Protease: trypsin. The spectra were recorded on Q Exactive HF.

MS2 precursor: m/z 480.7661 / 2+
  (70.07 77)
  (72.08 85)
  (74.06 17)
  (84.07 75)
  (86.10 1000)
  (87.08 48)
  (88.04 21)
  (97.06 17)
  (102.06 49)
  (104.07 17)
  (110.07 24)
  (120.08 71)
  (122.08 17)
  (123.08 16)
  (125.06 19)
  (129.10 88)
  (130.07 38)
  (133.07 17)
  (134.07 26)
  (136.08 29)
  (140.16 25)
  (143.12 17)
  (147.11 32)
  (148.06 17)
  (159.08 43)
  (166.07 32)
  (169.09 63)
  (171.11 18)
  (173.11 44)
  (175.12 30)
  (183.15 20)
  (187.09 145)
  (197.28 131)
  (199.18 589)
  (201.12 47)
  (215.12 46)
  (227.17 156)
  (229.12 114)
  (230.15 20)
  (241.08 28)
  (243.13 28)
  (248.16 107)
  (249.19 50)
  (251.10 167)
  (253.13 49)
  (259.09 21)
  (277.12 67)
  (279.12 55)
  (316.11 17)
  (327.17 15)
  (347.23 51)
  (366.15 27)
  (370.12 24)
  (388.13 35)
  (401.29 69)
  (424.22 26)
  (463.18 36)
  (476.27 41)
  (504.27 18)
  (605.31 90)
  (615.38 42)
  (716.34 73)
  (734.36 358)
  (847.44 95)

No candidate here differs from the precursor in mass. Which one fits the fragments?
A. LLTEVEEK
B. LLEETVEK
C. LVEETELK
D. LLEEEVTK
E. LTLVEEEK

D, i.e. LLEEEVTK.

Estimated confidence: confident
Ions assigned:
  147.11 y1
  248.16 y2
  347.23 y3
  476.27 y4
  605.31 y5
  734.36 y6
  847.44 y7
  424.22 y7^2+
  227.17 b2
  230.15 y2-H2O
  716.34 y6-H2O
  199.18 a2
  201.12 VT internal
  229.12 EV internal
  241.08 EE-H2O internal
  243.13 LE internal
  259.09 EE internal
  370.12 EEE-H2O internal
  388.13 EEE internal
  72.08 immonium V
  74.06 immonium T
  86.10 immonium L/I
  102.06 immonium E